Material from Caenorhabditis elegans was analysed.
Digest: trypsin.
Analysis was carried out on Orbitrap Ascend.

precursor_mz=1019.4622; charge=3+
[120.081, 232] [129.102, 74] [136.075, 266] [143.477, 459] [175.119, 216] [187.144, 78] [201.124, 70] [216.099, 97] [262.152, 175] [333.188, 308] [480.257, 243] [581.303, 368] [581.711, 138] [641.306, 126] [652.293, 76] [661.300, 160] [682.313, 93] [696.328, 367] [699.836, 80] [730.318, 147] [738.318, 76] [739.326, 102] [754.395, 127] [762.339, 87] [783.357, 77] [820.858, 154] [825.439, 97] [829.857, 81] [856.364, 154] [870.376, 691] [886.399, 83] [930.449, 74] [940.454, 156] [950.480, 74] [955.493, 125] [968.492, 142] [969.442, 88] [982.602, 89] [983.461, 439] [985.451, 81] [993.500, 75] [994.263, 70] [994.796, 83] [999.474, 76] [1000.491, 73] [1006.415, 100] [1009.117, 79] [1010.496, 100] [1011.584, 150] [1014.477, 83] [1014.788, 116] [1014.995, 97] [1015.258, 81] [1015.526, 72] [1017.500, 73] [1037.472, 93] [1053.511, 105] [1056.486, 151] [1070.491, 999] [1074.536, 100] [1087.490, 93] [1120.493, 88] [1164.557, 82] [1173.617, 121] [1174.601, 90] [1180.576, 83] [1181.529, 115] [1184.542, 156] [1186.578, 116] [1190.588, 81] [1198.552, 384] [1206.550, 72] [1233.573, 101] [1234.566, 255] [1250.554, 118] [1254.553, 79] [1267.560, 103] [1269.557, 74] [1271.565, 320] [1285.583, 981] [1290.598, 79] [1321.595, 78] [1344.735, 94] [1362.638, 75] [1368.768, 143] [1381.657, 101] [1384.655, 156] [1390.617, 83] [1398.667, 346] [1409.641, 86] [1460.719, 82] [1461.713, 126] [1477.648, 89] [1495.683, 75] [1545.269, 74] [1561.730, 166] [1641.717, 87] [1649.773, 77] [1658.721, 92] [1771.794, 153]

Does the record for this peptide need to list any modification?
Yes. To report: oxidation on M10 and propionamide on C21.

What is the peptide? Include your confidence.
1. MSTLHALADM[Oxidation]FSSSYLSQSLC[Propionamide]DTFASR - 90%

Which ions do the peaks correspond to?
  175.119 y(1)
  262.152 y(2)
  333.188 y(3)
  480.257 y(4)
  581.303 y(5)
  696.328 y(6)
  870.376 y(7)
  983.461 y(8)
  1070.491 y(9)
  1198.552 y(10)
  1285.583 y(11)
  1398.667 y(12)
  699.836 y(12)++
  1561.730 y(13)
  985.451 y(17)++
  641.306 b(6)
  754.395 b(7)
  940.454 b(9)
  1087.490 b(10)
  1234.566 b(11)
  1321.595 b(12)
  661.300 b(12)++
  1658.721 b(15)
  829.857 b(15)++
  1771.794 b(16)
  886.399 b(16)++
  1037.472 b(19)++
  1181.529 y(10)-NH3
  1267.560 y(11)-H2O
  1381.657 y(12)-NH3
  652.293 b(12)-H2O++
  1390.617 b(13)-H2O
  1477.648 b(14)-H2O
  739.326 b(14)-H2O++
  820.858 b(15)-H2O++
  201.124 int(LS)
  216.099 int(SQ)
  120.081 imm F
  136.075 imm Y

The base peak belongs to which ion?
m/z 1070.491 is due to y(9), that is, the last 9 residues (SLCDTFASR), charge 1+.

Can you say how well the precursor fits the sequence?
By calculation the m/z is 1019.4648, which means an error of -2.5 ppm.